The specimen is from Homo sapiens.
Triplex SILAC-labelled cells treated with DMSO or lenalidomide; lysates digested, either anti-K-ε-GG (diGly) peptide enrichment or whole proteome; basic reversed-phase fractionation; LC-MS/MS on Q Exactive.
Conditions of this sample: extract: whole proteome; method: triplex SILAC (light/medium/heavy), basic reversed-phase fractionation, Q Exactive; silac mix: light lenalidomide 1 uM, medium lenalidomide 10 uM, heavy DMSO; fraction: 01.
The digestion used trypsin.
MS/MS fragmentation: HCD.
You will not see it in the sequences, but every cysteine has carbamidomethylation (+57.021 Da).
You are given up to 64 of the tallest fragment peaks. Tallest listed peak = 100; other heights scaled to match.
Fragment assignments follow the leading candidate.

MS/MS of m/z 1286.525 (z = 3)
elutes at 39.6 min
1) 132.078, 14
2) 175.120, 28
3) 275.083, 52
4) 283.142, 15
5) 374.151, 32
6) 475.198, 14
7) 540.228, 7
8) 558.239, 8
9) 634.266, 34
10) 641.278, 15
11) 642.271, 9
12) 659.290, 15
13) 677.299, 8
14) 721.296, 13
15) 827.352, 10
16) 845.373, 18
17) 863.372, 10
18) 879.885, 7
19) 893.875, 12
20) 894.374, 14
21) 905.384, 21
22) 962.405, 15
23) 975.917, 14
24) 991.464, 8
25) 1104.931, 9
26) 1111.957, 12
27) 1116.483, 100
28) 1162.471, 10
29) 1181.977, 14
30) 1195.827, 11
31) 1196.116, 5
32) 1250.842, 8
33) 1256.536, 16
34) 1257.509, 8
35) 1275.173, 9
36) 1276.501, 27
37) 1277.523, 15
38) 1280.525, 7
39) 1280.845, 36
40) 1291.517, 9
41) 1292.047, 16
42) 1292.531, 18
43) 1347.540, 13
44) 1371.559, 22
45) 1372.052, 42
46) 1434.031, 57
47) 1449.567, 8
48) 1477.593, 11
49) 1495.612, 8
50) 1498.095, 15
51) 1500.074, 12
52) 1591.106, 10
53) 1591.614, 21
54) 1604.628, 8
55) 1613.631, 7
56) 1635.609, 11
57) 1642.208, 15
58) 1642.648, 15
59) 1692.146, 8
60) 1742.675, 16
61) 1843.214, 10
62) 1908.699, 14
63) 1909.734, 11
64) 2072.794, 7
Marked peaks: y1 = 175.120 | y5 = 634.266 | y6 = 721.296 | y8 = 905.384 | y9 = 962.405 | y11 = 1116.483 | y12 = 1276.501 | y13 = 1347.540 | y15 = 1635.609 | y18 = 1908.699 | y20^2+ = 1104.931 | y22^2+ = 1181.977 | y26^2+ = 1434.031 | y27^2+ = 1498.095 | y28^2+ = 1591.106 | y30^2+ = 1692.146 | y31^2+ = 1742.675 | b2 = 275.083 | b3 = 374.151 | b4 = 475.198 | b6 = 677.299 | b7 = 863.372 | b8 = 991.464 | b12 = 1495.612 | b15^2+ = 893.875 | b19^2+ = 1111.957 | b22^2+ = 1291.517 | b23^2+ = 1371.559 | b5-H2O = 558.239 | b6-H2O = 659.290 | b7-H2O = 845.373 | b12-H2O = 1477.593 | prec-H2O^3+ = 1280.525 | prec-NH3^3+ = 1280.845 | b15^2+ 13C = 894.374 | b23^2+ 13C = 1372.052 | y28^2+ 13C = 1591.614
Putative peptide: NCVTTTWKPSCCPGHYGSECQACPGGPSSPCSDR, probability 99%
Chemical formula: C154H233N49O56S6 | Theoretical neutral mass: 3856.5215 Da | Explained intensity: 72% | Protein match: Stabilin-1 (STAB1, Q9NY15) | Residues the ladder does not order: N1-C2, P9-C12, P13-G14, G17-E19, C20-Q21, P24-G25, P27-S28, P30-D33